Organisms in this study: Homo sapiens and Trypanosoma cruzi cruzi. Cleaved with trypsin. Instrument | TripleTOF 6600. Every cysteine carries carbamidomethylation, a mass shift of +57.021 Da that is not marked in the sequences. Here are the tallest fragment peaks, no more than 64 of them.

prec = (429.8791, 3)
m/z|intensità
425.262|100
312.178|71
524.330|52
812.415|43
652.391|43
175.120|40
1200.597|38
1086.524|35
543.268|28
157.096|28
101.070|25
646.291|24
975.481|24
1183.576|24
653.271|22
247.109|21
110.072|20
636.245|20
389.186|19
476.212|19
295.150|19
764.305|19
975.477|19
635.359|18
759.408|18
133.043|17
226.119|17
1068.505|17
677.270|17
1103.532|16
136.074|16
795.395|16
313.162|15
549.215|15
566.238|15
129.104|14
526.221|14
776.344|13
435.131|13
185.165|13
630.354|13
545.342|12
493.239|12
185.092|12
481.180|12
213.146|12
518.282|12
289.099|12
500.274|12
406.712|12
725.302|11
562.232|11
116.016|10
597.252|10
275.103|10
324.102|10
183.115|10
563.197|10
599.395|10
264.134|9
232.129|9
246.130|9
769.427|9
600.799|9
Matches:
1) SPQYCQVIHR [very strong, 99%]
Chemical formula: C55H86N18O16S
Calculated mass: 1286.6190 Da
Error: -2.7 ppm
Share of listed intensity explained: 63%
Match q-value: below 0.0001
From protein: Methanethiol oxidase (SELENBP1, Q13228)
Taxon: Homo sapiens
Observed mass: 1286.615 Da
Peak annotations:
101.070 → imm(Q)
110.072 → imm(H)
133.043 → imm(C(cam))
136.074 → imm(Y)
157.096 → a2
175.120 → y1
185.092 → b2
226.119 → int PQ
295.150 → y2-NH3
312.178 → y2
324.102 → int YC
406.712 → y6^2
425.262 → y3
476.212 → b4
524.330 → y4
549.215 → int PQYC
600.799 → y9^2
635.359 → y5-NH3
636.245 → b5
652.391 → y5
677.270 → int PQYCQ
764.305 → b6
776.344 → int PQYCQV
795.395 → y6-NH3
812.415 → y6
975.481 → y7
1086.524 → y8-NH3
1103.532 → y8
1183.576 → y9-NH3
1200.597 → y9